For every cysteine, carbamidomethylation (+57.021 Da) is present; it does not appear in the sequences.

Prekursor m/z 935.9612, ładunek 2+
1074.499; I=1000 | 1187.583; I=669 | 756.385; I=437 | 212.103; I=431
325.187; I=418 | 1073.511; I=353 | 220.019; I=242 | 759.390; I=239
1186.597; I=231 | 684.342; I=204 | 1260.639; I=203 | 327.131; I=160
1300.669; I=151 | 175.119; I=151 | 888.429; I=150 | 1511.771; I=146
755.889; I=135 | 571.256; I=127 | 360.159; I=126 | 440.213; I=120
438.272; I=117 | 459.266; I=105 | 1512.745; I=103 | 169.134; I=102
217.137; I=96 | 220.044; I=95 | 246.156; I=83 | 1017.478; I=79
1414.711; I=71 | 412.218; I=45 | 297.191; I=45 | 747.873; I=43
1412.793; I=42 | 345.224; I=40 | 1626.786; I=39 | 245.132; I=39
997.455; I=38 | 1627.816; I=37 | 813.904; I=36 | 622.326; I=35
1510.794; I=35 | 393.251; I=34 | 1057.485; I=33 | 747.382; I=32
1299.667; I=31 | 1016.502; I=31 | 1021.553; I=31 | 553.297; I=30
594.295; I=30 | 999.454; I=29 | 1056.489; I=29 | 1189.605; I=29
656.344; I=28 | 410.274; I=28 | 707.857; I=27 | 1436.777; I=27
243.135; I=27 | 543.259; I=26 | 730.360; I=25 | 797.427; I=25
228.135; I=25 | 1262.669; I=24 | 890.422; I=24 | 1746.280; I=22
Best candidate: IMDPNIIGQ(+0.98)EHYNVAR
Reliability: very high, 99%
Chemical formula: C81H127N23O26S | Calculated monoisotopic mass: 1869.9043 Da | Bonds covered: 14 of 15 | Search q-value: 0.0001 | Order not shown by the fragments: I1-M2
Interpreted peaks: {"y_9": 1074.499, "y_10": 1187.583, "y_13++": 756.385, "int. PN": 212.103, "int. PNI": 325.187, "y_6": 759.390, "b_6": 684.342, "int. DPN": 327.131, "y_11": 1300.669, "y_1": 175.119, "y_7": 888.429, "y_13": 1511.771, "b_5": 571.256, "b_3": 360.159, "int. DPNI": 440.213, "int. PNII": 438.272, "y_4": 459.266, "a_2": 217.137, "y_2": 246.156, "y_8": 1017.478, "y_12": 1414.711, "y_13-NH3++": 747.873, "y_3": 345.224, "y_14": 1626.786, "b_2": 245.132, "y_14++": 813.904, "y_5": 622.326, "y_9-NH3": 1057.485, "y_13-H2O++": 747.382, "y_10++": 594.295, "y_8-H2O": 999.454, "y_9-H2O": 1056.489, "a_6": 656.344, "y_12++": 707.857, "a_5": 543.259, "b_7": 797.427, "int. NI": 228.135}

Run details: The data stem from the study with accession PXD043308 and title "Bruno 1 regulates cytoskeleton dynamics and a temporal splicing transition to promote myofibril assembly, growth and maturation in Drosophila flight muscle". In terms of species, the sample is from Drosophila melanogaster. Experimental condition: material: flight muscle. Peptides were generated by digestion with trypsin. The fragmentation method was HCD, and the measurements were made on Q Exactive HF.